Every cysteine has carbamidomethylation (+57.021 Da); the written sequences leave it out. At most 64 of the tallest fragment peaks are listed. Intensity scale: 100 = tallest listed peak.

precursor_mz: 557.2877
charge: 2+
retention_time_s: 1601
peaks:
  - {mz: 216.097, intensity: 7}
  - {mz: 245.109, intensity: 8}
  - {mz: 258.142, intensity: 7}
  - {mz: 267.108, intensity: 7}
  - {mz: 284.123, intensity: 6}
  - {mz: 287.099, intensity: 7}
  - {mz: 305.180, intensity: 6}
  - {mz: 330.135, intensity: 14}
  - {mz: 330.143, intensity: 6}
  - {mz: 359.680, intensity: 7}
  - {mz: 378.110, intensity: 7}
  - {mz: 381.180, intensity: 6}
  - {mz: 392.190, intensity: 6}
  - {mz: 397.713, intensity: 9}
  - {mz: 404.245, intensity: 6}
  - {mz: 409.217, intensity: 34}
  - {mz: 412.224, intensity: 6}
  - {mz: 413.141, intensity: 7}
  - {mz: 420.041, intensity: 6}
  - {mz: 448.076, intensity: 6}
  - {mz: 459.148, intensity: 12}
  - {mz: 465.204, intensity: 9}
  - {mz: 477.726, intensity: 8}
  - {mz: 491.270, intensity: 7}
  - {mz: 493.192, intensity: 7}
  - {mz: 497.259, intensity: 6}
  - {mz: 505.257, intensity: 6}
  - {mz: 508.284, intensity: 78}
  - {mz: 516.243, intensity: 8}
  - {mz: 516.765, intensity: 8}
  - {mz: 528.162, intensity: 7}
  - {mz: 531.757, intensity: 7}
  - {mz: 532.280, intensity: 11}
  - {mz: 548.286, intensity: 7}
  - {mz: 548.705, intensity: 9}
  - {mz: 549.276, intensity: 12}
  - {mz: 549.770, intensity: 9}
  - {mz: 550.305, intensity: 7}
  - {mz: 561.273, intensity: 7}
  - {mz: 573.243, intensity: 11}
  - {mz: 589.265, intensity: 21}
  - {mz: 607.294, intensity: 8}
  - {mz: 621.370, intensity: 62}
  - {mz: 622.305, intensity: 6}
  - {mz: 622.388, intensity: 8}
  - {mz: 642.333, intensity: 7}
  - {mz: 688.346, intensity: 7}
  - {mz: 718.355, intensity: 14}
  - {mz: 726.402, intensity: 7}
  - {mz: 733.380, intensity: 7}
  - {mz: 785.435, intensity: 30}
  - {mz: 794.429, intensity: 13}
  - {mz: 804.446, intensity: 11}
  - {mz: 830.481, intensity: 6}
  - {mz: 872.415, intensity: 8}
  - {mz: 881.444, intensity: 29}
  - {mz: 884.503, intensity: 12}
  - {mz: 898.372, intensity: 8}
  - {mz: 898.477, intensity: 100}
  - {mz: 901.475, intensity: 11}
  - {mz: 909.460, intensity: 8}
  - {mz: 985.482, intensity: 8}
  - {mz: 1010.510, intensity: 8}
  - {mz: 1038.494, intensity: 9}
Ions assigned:
y3 +AYR: 409.22
y4 +V: 508.28
y5 +L: 621.37
y7 +NY: 898.48
b2 +SQ: 216.10
b3 +N: 330.14
y3-17: 392.19
y7-17: 881.44
y8-17(2+): 505.26
b5-17: 589.27
precursor-18(2+): 548.29
Peptide matches: {"SQNYLVAYR": "99%"}
Modifications: none; Calculated monoisotopic mass: 1112.5615 Da; Precursor mass error: -0.5 ppm; Bonds covered: 5 of 8; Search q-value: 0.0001; From protein: TonB-dependent receptor (CCNA_01859, A0A0H3C8C8); Position in protein: 201-209; Protein's organism: Caulobacter vibrioides; Precursor neutral mass: 1112.561 Da; Order taken from the database: S1-Q2, A7-R9

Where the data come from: The specimen is from Caulobacter vibrioides NA1000. Periplasmic/OM extraction with Zwittergent, FASP digestion with trypsin or trypsin/Glu-C, nanoElute C18 column, timsTOF Pro PASEF, Mascot search. Experimental condition: strain: NA1000; medium: PYE. Cleavage enzyme: trypsin. What were the spectra measured on? timsTOF Pro.